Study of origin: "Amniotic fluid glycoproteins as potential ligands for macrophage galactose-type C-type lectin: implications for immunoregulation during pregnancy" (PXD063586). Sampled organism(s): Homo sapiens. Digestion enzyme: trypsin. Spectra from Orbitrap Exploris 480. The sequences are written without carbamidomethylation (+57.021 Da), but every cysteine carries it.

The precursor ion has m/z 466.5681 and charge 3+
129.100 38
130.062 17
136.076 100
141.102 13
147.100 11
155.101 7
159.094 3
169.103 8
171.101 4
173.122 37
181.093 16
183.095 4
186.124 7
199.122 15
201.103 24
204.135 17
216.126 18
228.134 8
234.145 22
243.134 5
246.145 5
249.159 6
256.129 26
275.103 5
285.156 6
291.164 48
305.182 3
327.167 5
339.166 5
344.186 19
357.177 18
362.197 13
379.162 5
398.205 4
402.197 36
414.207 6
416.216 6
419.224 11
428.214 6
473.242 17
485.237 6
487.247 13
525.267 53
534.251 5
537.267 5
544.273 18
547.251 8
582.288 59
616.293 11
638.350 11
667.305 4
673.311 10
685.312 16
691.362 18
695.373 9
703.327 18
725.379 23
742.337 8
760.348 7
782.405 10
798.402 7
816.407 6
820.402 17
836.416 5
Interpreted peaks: -
ID: not identified